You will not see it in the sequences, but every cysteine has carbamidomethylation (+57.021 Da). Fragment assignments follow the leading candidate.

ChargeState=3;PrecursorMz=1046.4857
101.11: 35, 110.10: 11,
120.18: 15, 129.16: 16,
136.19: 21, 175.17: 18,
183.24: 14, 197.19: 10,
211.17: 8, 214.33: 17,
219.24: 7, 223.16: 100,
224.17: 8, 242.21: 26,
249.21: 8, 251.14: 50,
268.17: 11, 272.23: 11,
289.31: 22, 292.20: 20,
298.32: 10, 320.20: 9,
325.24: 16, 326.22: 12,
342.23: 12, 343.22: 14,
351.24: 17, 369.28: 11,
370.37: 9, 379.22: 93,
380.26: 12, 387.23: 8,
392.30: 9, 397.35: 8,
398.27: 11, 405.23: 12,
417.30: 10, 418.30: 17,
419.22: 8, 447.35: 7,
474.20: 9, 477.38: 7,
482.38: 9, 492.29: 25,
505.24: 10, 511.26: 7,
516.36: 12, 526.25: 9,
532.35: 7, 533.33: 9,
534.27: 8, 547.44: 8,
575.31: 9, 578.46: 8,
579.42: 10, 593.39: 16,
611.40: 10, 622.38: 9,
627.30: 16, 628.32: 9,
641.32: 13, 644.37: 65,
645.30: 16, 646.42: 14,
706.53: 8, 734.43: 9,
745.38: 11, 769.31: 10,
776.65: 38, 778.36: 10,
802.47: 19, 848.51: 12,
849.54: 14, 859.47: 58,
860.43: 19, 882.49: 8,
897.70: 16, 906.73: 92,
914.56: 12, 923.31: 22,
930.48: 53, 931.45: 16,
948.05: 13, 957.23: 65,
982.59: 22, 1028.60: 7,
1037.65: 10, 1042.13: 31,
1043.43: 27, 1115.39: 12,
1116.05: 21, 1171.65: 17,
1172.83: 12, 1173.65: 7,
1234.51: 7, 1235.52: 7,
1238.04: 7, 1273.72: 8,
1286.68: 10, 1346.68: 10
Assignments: a2 (223.16), b3 (379.22), y16(2+) (906.73), y5 (644.37), y17(2+) (957.23), y8 (859.47), y9 (930.48), b2 (251.14), y14(2+) (776.65), y19(2+) (1042.13), y10 (1043.43), b4 (492.29), y2 (289.31), immonium Y (136.19), y7 (802.47), y8+i (860.43), y1 (175.17), y11 (1171.65), y3 (418.30), a3 (351.24), b5 (593.39), y5+i (645.30), y9+i (931.45), y5-NH3 (627.30), immonium F (120.18), y11+i (1172.83), b3+i (380.26), y2-NH3 (272.23), y6 (745.38), immonium H (110.10), y12 (1286.68), b5-H2O (575.31), y4 (547.44), b7(2+) (397.35), y22(2+) (1238.04)
What it could be:
- SYQLTAEDFGLTPYHQDQLAGGTPEENR (very strong)
PTMs: none; Calculated monoisotopic mass: 3136.4374 Da; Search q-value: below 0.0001; Measured neutral mass: 3136.435 Da; Stretches of unproven order: S1-Y2, D8-F9, G10-L11, P13-Y14, H15-Q16

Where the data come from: Conditions of this sample: organism: Salmonella enterica serovar Typhimurium; material: cells; medium: M9CA medium with glucose. The peptides come from proteins digested with trypsin. Mass spectrometer: Orbitrap Fusion Lumos. Expect fragment mass errors of up to 0.5 m/z.